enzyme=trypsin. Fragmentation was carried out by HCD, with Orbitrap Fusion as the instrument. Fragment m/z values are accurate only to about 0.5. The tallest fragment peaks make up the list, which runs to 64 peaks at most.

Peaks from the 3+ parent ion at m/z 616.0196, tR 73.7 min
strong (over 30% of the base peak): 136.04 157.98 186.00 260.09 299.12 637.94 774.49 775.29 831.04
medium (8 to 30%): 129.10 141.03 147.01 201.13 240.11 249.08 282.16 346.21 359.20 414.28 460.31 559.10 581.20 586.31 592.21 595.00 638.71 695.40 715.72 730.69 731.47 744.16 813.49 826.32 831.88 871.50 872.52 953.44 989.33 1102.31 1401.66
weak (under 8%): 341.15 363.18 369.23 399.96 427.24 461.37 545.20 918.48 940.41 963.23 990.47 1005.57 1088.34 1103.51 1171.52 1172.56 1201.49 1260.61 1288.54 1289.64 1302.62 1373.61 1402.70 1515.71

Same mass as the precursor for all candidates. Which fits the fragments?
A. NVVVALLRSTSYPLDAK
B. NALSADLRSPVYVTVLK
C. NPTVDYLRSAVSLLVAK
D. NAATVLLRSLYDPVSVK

Option B: NALSADLRSPVYVTVLK. The matched b and y ions number 1 for A, 16 for B, 2 for C and 6 for D.

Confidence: secure, 99%
Assignments:
129.10	y1-H2O
136.04	imm(Y)
147.01	y1
157.98	a2
186.00	b2
260.09	y2
282.16	b3-NH3
299.12	b3
341.15	y3-H2O
359.20	y3
369.23	b4-NH3
460.31	y4
461.37	y4 isotope
581.20	y10++
637.94	y11++
695.40	y12++
730.69	y13++
744.16	b14++
774.49	y14++
831.04	y15++
918.48	y8
1005.57	y9